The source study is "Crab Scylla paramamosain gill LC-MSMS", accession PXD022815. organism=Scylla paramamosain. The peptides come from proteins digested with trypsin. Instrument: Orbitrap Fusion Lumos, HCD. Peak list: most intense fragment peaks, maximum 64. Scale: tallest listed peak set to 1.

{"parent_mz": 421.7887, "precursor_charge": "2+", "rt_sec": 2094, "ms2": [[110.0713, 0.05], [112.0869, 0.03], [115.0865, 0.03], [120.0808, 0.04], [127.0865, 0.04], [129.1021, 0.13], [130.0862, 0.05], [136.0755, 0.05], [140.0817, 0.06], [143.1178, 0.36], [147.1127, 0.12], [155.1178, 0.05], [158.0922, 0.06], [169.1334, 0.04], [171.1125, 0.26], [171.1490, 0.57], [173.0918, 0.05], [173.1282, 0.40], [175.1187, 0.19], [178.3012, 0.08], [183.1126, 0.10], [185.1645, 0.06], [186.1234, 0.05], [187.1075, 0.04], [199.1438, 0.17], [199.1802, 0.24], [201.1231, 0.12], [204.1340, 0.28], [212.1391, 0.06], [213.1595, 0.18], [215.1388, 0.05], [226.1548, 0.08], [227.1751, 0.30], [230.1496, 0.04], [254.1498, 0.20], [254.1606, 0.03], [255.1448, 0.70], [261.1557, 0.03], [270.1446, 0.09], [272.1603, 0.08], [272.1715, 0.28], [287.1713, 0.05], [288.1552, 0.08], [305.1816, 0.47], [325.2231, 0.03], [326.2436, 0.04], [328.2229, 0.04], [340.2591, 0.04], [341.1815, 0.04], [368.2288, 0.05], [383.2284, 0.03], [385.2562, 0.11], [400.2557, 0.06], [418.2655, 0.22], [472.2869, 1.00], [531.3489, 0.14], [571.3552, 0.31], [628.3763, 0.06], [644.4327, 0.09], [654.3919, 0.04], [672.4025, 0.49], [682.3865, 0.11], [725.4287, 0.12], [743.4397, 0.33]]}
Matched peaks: 147.1127 is y1 +K | 204.1340 is y2 +G | 305.1816 is y3 +T | 418.2655 is y4 +L | 531.3489 is y5 +L | 644.4327 is y6 +I | 199.1438 is b2 +VV | 129.1021 is y1-H2O | 130.0862 is y1-NH3 | 186.1234 is y2-H2O | 187.1075 is y2-NH3 | 287.1713 is y3-H2O | 288.1552 is y3-NH3 | 400.2557 is y4-H2O | 201.1231 is y4-NH3^2 | 171.1490 is a2 | 254.1498 is int(LTG-H2O) | 272.1603 is int(LTG) | 326.2436 is int(VIL) | 328.2229 is int(LLT) | 340.2591 is int(ILL)
Likeliest peptide: VVILLTGK
Estimated confidence: confident
Could also be: -
Calculated monoisotopic mass: 841.5637 Da; Mass error: -1.0 ppm; Bonds covered: 6 of 7; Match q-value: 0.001; Order not fixed by the main ion series: none